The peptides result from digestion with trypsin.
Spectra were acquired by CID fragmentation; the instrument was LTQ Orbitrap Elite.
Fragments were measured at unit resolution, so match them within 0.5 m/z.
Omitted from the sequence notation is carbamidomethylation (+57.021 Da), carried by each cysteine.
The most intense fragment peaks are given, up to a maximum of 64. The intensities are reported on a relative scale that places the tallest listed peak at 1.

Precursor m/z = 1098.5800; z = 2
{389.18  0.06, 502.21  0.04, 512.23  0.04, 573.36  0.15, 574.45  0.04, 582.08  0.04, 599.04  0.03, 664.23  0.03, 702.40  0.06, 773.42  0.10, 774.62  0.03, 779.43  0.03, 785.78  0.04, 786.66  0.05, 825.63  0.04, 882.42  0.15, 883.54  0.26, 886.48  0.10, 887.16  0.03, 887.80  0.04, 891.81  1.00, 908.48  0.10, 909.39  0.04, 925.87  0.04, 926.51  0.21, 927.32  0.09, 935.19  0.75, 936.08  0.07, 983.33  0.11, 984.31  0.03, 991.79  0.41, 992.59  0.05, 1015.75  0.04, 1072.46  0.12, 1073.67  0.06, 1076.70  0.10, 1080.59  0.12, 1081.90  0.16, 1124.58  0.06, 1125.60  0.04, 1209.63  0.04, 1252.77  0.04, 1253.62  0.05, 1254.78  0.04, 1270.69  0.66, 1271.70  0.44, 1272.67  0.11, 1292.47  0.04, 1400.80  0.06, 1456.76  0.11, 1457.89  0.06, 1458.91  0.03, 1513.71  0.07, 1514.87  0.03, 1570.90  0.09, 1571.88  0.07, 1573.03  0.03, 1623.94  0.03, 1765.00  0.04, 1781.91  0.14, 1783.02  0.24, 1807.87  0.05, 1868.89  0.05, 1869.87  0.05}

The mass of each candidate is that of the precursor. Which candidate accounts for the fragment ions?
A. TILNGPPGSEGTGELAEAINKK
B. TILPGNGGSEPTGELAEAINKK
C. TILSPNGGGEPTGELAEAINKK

Answer: C

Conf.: confident
Annotated peaks: 891.81 (y18++), 935.19 (y19++), 1270.69 (y12), 1271.70 (y12 isotope), 991.79 (y20++), 926.51 (b10), 882.42 (y18-H2O++), 573.36 (y5), 1781.91 (y18), 1072.46 (y10), 1456.76 (y14), 886.48 (y8), 908.48 (b10-H2O), 773.42 (y7), 927.32 (b10 isotope), 1570.90 (y16), 1571.88 (y16 isotope), 1513.71 (y15), 1124.58 (b12), 1457.89 (y14 isotope), 702.40 (y6), 389.18 (y3), 1253.62 (y12-NH3), 1868.89 (y19), 1869.87 (y19 isotope), 1807.87 (b19), 1252.77 (y12-H2O), 1254.78 (y12-NH3 isotope), 1765.00 (y18-NH3), 512.23 (b5), 1125.60 (b12 isotope), 1015.75 (y9), 574.45 (y5 isotope), 502.21 (y4), 1514.87 (y15 isotope), 774.62 (y7 isotope), 779.43 (b9-H2O)